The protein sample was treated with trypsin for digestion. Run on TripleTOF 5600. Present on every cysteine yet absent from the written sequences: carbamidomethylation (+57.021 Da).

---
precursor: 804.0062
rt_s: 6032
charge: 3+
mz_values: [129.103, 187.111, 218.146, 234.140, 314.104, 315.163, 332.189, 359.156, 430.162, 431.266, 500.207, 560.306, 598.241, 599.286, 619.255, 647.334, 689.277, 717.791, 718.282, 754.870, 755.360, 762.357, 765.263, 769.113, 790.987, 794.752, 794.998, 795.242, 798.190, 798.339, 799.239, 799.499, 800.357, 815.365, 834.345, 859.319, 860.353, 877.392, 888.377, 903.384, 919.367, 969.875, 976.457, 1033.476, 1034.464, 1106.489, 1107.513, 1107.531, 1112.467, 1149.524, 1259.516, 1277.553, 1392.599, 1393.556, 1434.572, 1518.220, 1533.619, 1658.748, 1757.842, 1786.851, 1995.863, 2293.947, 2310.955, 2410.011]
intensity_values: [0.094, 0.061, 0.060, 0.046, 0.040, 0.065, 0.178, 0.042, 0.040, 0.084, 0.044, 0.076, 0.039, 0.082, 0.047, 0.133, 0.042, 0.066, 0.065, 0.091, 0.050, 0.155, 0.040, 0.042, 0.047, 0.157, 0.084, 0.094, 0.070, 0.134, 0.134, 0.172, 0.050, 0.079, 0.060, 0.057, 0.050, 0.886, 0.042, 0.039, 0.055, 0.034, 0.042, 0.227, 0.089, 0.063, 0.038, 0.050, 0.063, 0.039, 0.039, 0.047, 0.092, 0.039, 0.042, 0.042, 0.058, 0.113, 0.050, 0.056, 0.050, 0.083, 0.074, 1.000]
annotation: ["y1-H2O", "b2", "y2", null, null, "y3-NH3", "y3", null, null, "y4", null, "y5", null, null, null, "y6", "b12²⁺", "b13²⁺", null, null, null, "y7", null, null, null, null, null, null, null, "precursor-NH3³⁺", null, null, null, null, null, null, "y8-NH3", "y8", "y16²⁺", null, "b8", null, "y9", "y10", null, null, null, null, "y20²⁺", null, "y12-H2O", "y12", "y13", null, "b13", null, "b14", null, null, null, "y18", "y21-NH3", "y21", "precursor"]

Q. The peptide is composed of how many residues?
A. 22 residues.

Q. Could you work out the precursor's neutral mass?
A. M = (m/z − 1.00728) × 3 = 2408.997 Da.

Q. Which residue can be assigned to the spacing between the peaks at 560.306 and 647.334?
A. Gap: 87.028 | Match: serine (S) | Residue mass: 87.032

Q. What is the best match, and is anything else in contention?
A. VSNNGYM(+15.99)HVDEDGVDDSEVNAK
ID confidence: almost certain, 99%